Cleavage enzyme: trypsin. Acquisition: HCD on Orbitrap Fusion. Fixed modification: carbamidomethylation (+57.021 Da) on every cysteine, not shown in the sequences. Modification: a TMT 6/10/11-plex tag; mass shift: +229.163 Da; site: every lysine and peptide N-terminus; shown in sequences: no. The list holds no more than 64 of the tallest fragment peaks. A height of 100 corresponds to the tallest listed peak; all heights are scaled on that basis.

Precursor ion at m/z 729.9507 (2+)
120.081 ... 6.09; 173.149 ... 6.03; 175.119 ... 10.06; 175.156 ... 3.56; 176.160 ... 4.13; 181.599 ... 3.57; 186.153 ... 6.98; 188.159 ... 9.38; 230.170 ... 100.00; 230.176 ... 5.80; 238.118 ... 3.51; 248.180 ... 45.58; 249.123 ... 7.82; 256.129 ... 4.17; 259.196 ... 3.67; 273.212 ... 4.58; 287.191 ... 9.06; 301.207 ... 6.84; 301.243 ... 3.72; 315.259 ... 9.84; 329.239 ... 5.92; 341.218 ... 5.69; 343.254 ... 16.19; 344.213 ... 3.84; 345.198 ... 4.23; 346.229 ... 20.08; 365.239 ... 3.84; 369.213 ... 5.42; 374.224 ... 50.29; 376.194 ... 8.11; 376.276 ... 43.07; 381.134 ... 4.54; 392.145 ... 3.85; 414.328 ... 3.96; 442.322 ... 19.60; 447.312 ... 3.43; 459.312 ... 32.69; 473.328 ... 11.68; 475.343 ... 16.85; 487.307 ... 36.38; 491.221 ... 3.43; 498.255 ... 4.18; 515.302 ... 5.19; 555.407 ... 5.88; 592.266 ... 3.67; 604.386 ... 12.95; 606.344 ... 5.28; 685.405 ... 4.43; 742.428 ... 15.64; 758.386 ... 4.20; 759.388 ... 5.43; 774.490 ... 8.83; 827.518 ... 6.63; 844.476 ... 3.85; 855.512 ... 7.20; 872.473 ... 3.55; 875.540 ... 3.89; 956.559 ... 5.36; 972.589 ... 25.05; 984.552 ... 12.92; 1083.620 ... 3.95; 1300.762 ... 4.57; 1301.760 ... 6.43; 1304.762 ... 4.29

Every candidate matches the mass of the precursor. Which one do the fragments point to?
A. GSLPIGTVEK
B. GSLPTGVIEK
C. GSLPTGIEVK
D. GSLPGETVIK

Candidate C, GSLPTGIEVK. Tally of matched b and y ions: 9 for A, 10 for B, 14 for C and 7 for D.

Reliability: 0.99
Marked peaks:
ion	m/z
cleaved tag	230.170
int(PTG-H2O)	238.118
int(PTG)	256.129
a1+	259.196
b1+	287.191
a2+	346.229
int(LPTG)	369.213
b2+	374.224
y1+	376.276
a3+	459.312
y2+	475.343
b3+	487.307
int(PTGIE)	498.255
y3+	604.386
b5+	685.405
b6+	742.428
y5+	774.490
a7+	827.518
b7+	855.512
y6+	875.540
a8+	956.559
y7+	972.589
b8+	984.552
b9+	1083.620